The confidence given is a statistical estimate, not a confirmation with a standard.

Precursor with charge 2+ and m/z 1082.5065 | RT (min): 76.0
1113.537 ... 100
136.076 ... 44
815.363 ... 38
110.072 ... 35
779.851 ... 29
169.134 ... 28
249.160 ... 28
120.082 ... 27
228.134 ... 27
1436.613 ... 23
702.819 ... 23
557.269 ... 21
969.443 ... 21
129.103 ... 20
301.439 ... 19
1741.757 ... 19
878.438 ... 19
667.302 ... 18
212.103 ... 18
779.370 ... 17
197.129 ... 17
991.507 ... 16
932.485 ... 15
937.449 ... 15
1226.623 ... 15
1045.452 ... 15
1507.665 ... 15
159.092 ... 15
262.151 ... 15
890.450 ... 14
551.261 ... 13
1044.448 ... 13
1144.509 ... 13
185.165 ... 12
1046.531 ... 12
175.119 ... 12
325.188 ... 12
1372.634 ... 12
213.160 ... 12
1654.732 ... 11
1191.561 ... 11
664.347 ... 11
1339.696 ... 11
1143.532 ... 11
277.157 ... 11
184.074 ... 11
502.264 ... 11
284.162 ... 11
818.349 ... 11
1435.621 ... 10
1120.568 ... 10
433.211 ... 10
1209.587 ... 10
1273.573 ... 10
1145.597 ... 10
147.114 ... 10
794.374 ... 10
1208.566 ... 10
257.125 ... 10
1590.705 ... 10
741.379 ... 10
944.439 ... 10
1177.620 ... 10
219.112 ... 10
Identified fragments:
110.072	imm(H)
120.082	imm(F)
129.103	y1-H2O
136.076	imm(Y)
147.114	y1
228.134	b2
325.188	b3
1044.448	y8
1045.452	y8 M+1
1120.568	b10
1143.532	y9
1208.566	y10-CH4SO
1435.621	y11
Peptide candidates:
  LNPVSFAYEVTSDFM[Oxidation]HYK - very likely
Mods: oxidation on M15 | Formula: C100H142N22O30S | Monoisotopic mass: 2162.9983 Da | Precursor mass error: +0.1 ppm | Organism: Danio rerio | Order not shown by the fragments: L1-N2, V4-A7, Y8-E9, T11-Y17

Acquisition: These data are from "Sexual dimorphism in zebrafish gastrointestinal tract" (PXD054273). The biological source of the sample is Danio rerio. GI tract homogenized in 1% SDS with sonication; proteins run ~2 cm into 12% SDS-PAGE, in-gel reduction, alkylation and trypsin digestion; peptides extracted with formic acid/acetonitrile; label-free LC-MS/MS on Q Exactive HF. Sample details: material: gastrointestinal tract. The digest was prepared with trypsin. Peptides were fragmented with HCD and the spectra were recorded on Q Exactive HF.